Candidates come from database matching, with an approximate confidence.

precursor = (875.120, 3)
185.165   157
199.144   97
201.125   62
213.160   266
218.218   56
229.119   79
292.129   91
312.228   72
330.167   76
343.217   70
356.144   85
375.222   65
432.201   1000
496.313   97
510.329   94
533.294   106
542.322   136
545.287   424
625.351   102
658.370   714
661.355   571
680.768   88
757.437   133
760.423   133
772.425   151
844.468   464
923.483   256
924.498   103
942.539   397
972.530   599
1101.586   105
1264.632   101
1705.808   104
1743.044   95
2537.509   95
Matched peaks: 432.201 = y3 | 545.287 = y4 | 658.370 = y5 | 757.437 = y6 | 844.468 = y7 | 972.530 = y9 | 213.160 = b2 | 312.228 = b3 | 542.322 = b5 | 185.165 = a2 | 199.144 = int VV | 201.125 = int VE-CO | 229.119 = int VE | 292.129 = int YQ | 330.167 = int VET | 356.144 = int PEE
Putative peptide: LVVETPEETLFTYQGASVILPC(cam)R isolated at M+1
P(correct): 70%
Lower-ranked matches: LVVETPEETLFTYQ(deam)GASVILPC(cam)R (15%)
A deamidated peptide is hard to tell from a heavier isotope of the unmodified one.
Protein match: Hyaluronan and proteoglycan link protein 3 (HAPLN3, Q96S86)
Protein's organism: Homo sapiens
Observed mass: 2622.338 Da (M+1 peak)

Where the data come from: Taxonomy: Homo sapiens. Sample conditions: strain: OVCAR3; material: exosomes from cell culture; health: epithelial ovarian cancer; method: Q Exactive LC-MS/MS. Enzymatic digestion was performed using trypsin. Note that fragmentation was by HCD.